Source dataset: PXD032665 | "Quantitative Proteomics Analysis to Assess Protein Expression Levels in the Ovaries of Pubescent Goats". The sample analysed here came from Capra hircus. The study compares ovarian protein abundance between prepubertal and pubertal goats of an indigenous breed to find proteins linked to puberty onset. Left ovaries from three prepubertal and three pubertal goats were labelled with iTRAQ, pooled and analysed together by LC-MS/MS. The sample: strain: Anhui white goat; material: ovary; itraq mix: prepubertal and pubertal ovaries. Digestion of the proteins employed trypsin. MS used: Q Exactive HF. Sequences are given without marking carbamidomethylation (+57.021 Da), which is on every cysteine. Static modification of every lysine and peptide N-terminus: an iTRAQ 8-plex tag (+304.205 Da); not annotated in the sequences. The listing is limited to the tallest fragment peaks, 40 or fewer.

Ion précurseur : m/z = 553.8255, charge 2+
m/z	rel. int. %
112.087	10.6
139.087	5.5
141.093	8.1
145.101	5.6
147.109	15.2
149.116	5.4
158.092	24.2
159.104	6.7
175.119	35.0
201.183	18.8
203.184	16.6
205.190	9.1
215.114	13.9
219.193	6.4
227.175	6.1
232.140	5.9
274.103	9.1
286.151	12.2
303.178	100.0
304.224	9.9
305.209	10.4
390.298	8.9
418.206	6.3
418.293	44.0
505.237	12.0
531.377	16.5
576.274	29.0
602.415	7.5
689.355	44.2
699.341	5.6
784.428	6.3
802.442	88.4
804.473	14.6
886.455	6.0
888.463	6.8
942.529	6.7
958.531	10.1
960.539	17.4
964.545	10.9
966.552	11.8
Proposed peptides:
* LLASDAGR: 99%
Mods: only the fixed ones | Monoisotopic mass: 1105.6398 Da | Error: -3.1 ppm | Share of listed intensity explained: 57% | Backbone bonds with an ion: 7 of 7 | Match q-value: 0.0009 | Order taken from the database: none
Fragment annotation:
175.12,y1
232.14,y2
303.18,y3
418.21,y4
505.24,y5
576.27,y6
689.36,y7
418.29,b1
531.38,b2
602.42,b3
804.47,b5
158.09,y1-17
215.11,y2-17
286.15,y3-17
390.30,a1
274.10,int. ASD
112.09,imm R-17